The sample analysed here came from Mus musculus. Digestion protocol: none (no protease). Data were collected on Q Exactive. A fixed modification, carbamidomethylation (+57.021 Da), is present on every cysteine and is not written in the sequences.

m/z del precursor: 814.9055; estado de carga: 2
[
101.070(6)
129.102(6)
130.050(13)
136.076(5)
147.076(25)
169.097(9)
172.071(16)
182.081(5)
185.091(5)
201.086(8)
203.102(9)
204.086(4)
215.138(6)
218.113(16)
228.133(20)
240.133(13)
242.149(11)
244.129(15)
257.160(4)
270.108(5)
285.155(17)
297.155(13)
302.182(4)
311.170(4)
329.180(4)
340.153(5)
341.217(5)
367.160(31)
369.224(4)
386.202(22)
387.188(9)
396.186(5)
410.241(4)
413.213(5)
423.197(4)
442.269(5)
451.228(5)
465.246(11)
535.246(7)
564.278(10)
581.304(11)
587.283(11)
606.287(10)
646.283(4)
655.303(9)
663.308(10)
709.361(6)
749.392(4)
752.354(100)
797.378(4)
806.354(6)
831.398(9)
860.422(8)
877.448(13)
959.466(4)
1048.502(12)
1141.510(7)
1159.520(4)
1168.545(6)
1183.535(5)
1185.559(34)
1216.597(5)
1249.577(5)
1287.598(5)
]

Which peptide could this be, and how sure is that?
GNLQPAPAQPPGDPAAQ
Match probability: 99%

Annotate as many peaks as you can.
147.08 y(1); 218.11 y(2); 386.20 y(4); 655.30 y(7); 752.35 y(8); 1048.50 y(11); 1216.60 y(13); 172.07 b(2); 285.16 b(3); 413.21 b(4); 581.30 b(6); 749.39 b(8); 877.45 b(9); 130.05 y(1)-NH3; 201.09 y(2)-NH3; 396.19 b(4)-NH3; 564.28 b(6)-NH3; 860.42 b(9)-NH3; 257.16 a(3); 169.10 int(PA); 228.13 int(NL); 240.13 int(APA); 242.15 int(LQ); 270.11 int(PGD); 297.16 int(QPA); 367.16 int(PPGD); 410.24 int(LQPA); 465.25 int(PAPAQ); 535.25 int(PPGDPA); 101.07 Q immonium

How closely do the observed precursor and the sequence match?
The error is +0.6 ppm, given a calculated m/z of 814.9050.

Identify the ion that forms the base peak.
It is y(8) at m/z 752.354: the last 8 residues (PPGDPAAQ), charge 1+.